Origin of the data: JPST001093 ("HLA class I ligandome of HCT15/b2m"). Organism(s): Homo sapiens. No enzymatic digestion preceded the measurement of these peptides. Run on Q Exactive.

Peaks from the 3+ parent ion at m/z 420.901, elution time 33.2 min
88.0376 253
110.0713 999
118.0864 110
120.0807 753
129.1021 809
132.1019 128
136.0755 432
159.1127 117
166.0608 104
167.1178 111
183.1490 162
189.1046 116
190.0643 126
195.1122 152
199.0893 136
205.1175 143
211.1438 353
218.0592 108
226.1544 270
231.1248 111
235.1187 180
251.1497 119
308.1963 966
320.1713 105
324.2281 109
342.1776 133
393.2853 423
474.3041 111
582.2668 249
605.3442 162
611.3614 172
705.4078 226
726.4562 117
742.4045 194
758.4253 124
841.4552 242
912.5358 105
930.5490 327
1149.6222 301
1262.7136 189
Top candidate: NCLPKHLLHSV
Confidence: high, 99%
Also possible: none close
Intensity explained: 23%; Bond coverage: 6 of 10; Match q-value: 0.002; From protein: Kelch domain-containing protein 2 (KLHDC2, Q9Y2U9); Position in protein: 384-394
Peak assignments:
| m/z | ion |
|---|---|
| 110.0713 | immonium H |
| 118.0864 | y1 |
| 190.0643 | a2 |
| 205.1175 | y2 |
| 218.0592 | b2 |
| 342.1776 | y3 |
| 705.4078 | y6 |
| 912.5358 | y8-H2O |
| 930.5490 | y8 |